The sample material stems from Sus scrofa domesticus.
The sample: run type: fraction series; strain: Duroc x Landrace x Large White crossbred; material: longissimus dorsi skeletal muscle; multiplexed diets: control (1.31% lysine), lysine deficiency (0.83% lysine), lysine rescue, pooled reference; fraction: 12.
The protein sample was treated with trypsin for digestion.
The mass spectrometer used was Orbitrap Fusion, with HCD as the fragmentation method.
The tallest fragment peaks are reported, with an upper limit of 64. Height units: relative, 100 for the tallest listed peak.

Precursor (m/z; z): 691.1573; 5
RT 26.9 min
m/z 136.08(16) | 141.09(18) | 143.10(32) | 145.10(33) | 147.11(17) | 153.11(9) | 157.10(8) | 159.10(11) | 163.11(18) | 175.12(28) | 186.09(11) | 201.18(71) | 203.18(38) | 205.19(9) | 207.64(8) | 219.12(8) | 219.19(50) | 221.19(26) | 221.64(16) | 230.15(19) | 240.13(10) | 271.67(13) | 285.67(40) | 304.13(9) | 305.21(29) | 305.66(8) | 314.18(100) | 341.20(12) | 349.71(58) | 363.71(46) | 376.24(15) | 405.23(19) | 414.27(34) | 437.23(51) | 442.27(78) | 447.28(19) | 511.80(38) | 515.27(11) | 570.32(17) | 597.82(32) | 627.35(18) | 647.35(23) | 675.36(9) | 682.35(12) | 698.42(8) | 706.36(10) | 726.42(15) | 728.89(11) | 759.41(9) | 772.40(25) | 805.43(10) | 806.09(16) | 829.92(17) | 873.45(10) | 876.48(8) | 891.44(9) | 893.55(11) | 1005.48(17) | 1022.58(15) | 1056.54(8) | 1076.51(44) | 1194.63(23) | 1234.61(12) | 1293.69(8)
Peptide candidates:
#1 [iTRAQ8plex]-HQGVM[Oxidation]VGM[Oxidation]GQK[iTRAQ8plex]DSYVGDEAQSK[iTRAQ8plex]R	very high
Monoisotopic mass: 3450.7752 Da
Precursor error: -7.3 ppm
Matched intensity: 53%
Cleavages seen: 15 of 22
Annotation: 136.08 (imm Y); 157.10 (GV internal); 175.12 (y_1); 186.09 (QG internal); 221.64 (b_1 2+); 285.67 (b_2 2+); 304.13 (GVM[Oxidation] internal); 305.66 (b_3-NH3 2+); 314.18 (b_3 2+); 363.71 (b_4 2+); 414.27 (a_1); 437.23 (b_5 2+); 442.27 (b_1); 447.28 (y_5 2+); 511.80 (y_6 2+); 515.27 (b_7 2+); 570.32 (b_2); 597.82 (y_8 2+); 627.35 (b_3); 647.35 (y_9 2+); 698.42 (a_4); 726.42 (b_4); 728.89 (y_10 2+); 759.41 (y_15 3+); 772.40 (y_11 2+); 829.92 (y_12 2+); 873.45 (b_5); 893.55 (y_5); 1022.58 (y_6); 1194.63 (y_8); 1293.69 (y_9)